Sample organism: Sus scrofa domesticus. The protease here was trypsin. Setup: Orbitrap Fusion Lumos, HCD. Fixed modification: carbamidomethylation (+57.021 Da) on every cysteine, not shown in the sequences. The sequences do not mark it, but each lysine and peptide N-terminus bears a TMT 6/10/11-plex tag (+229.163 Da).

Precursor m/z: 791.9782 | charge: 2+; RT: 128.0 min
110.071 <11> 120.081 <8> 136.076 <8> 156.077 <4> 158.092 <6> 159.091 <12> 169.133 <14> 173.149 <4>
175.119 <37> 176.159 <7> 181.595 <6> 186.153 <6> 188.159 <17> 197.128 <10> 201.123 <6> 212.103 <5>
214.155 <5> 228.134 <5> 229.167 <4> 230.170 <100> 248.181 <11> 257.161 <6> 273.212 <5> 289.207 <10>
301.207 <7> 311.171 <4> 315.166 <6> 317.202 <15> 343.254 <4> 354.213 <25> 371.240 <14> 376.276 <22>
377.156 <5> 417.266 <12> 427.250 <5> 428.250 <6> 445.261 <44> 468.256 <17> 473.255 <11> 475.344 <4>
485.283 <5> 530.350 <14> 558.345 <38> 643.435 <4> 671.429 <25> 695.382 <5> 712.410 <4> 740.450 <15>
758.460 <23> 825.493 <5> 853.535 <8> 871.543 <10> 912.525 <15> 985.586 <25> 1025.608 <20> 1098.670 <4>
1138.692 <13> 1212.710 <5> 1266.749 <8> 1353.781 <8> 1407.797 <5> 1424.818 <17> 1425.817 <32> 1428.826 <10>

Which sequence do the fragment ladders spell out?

The precursor has m/z 791.9782 and charge 2+, which gives a neutral mass of 1581.942 Da.

y series from the C-terminal end, starting value H2O + H+ (19.018):
y1 175.119: +156.101 = R
y3 371.240: +196.121 = tentatively P + V, order unknown
y4 485.283: +114.043 = N
y6 712.410: +227.127 = tentatively A + R, or L/I + N, or Q + V, order unknown
y7 825.493: +113.083 = L/I
y8 912.525: +87.032 = S
y9 1025.608: +113.083 = L/I
y10 1138.692: +113.084 = L/I
y11 1266.749: +128.057 = Q
Subtract the last y ion from the whole peptide (MH+): 316.20 = S with the terminal +229.16

b ladder from the N-terminus, baseline proton = 1.007:
b1 317.202: +316.195 = S with the terminal +229.16
b2 445.261: +128.059 = Q
b3 558.345: +113.084 = L/I
b4 671.429: +113.084 = L/I
b5 758.460: +87.031 = S
b6 871.543: +113.083 = L/I
b7 985.586: +114.043 = N
b8 1098.670: +113.084 = L/I
b9 1212.710: +114.040 = N
Step from the last b ion to MH+ less water: 352.23 = a gap, not read here

These steps get as far as SQLLSLNLN[196.121]R, leaving the gaps open. L stands for leucine or isoleucine, which have the same mass.

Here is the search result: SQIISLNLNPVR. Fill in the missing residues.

- PV: calculated 196.121, observed 196.121
Its calculated mass is 1581.941 Da, and the precursor gives 1581.942.

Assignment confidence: 99%
Peaks accounted for: 175.119 -> y1; 371.240 -> y3; 485.283 -> y4; 712.410 -> y6; 825.493 -> y7; 912.525 -> y8; 1025.608 -> y9; 1138.692 -> y10; 1266.749 -> y11; 317.202 -> b1; 445.261 -> b2; 558.345 -> b3; 671.429 -> b4; 758.460 -> b5; 871.543 -> b6; 985.586 -> b7; 1098.670 -> b8; 1212.710 -> b9; 158.092 -> y1-17; 257.161 -> y2-17; 354.213 -> y3-17; 468.256 -> y4-17; 695.382 -> y6-17; 427.250 -> b2-18; 740.450 -> b5-18; 853.535 -> b6-18; 289.207 -> a1; 417.266 -> a2; 530.350 -> a3; 643.435 -> a4; 169.133 -> internal-PV-28; 197.128 -> internal-PV; 201.123 -> internal-IS; 212.103 -> internal-NP; 228.134 -> internal-LN; 311.171 -> internal-NPV; 315.166 -> internal-SLN; 428.250 -> internal-ISLN; 230.170 -> cleaved tag